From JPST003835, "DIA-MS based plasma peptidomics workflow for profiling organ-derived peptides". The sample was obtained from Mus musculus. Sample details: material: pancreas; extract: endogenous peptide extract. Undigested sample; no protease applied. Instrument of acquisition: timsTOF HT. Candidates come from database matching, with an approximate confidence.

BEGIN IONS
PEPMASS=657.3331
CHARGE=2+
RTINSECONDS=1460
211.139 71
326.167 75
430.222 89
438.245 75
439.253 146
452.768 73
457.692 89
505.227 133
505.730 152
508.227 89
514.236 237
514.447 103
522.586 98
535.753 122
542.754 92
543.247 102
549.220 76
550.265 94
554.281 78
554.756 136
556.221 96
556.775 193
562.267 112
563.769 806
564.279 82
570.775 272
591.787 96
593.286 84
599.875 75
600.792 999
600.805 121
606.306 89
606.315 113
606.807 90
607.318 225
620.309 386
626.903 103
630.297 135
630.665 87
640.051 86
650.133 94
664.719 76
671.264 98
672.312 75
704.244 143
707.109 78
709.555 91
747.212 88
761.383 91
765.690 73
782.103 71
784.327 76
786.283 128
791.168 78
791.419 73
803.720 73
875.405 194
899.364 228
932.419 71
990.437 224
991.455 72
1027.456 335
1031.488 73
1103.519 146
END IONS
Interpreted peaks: b4 439.253; b9-H2O++ 505.227; b9-H2O++ 13C 505.730; b9++ 514.236; b5 554.281; internal PLDDD 556.221; b10-NH3++ 562.267; b10++ 570.775; y11-H2O++ 591.787; y11++ 600.792; b11++ 620.309; b7 784.327; y8 875.405; b8 899.364; y9 990.437; b9 1027.456; y10 1103.519
Interpretation: LPLDDDDDKIVG-(-0.98) (firm)
Mods: amidation on the C-terminus
Precursor error: +0.4 ppm
Explained intensity: 43%
Backbone bonds with an ion: 10 of 11
Protein: trypsin (Prss3b, Q9CPN9)
Location: 16-27
Protein's organism: Mus musculus
Precursor neutral mass: 1312.652 Da